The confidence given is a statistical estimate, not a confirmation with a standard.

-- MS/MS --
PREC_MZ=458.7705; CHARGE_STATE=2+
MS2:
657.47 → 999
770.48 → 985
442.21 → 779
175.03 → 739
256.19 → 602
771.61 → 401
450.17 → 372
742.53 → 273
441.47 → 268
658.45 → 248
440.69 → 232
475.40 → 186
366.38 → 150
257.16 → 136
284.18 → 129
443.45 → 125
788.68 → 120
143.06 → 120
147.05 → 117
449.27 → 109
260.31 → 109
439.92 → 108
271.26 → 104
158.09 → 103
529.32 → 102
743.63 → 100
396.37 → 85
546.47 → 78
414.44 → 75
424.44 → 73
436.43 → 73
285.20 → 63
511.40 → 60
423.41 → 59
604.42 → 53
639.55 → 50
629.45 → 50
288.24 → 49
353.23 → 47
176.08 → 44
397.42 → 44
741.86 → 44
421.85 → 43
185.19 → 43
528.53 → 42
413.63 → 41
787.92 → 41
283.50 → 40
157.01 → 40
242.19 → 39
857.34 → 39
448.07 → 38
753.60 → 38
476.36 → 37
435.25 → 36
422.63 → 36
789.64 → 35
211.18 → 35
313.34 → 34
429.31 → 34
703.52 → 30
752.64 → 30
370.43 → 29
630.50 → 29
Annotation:
- 657.47: b5
- 770.48: b6
- 442.21: b3
- 771.61: b6 isotope
- 450.17: prec-H2O 2+
- 658.45: b5 isotope
- 475.40: y4
- 147.05: y1
- 260.31: y2
- 529.32: b4
- 414.44: a3
- 511.40: b4-H2O
- 604.42: y5
- 242.19: y2-H2O
- 476.36: y4 isotope
- 313.34: b2
- 703.52: y6
Possible identities: {"[Carbamidomethyl]-RVESQLK": "more likely than not, 80%"}

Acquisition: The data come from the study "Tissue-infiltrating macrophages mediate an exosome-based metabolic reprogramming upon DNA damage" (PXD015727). Organism of origin: Mus musculus. The sample: run type: fraction series; material: bone marrow-derived macrophage conditioned medium; medium: serum-free medium; time: 24 hours culture; extract: SDS-PAGE gel slices, in-gel trypsin digest. enzyme=trypsin. Instrument | LTQ Orbitrap. The fragment scans are low resolution (about ±0.5 m/z).